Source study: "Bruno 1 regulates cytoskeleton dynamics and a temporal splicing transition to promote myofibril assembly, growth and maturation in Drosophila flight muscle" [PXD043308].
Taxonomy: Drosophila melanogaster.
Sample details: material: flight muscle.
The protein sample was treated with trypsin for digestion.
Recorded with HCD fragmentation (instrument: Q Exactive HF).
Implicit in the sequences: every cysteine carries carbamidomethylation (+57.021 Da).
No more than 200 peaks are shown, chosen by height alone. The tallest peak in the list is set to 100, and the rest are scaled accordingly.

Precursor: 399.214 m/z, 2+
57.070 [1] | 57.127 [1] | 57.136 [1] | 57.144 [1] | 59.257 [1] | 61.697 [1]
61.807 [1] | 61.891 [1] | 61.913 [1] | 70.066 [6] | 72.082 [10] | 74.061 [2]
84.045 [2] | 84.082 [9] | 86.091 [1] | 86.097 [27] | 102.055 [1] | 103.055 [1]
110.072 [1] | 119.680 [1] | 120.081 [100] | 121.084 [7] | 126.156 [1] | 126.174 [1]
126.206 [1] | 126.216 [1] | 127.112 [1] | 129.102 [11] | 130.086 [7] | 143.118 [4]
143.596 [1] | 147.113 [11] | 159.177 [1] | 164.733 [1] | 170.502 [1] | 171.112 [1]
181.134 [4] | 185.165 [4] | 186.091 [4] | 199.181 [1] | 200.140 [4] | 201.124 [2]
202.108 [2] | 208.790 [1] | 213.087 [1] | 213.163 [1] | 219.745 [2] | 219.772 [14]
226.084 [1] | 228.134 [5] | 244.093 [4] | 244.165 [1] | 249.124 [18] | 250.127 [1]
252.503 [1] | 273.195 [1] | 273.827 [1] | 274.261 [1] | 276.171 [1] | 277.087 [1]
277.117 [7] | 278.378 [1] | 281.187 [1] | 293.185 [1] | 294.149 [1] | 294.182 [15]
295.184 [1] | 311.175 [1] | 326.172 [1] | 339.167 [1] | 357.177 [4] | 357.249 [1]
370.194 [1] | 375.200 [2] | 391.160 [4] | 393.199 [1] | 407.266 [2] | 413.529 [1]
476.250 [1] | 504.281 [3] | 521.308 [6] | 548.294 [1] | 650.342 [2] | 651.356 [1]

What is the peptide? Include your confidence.
EFGGIFK
Posterior probability: 85%
Could also be: other (confidence 15%)

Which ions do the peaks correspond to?
84.045	immonium E-H2O
84.082	immonium K-NH3
86.097	immonium L/I
102.055	a1
120.081	immonium F
121.084	immonium F iso1
129.102	y1-H2O
130.086	y1-NH3
143.118	internal-GI-CO
147.113	y1
171.112	internal-GI
228.134	internal-GGI
249.124	a2
250.127	a2 iso1
276.171	y2-H2O
277.117	b2
294.182	y2
295.184	y2 iso1
375.200	internal-FGGI
391.160	b4
407.266	y3
504.281	y5-NH3
521.308	y5
651.356	y6-NH3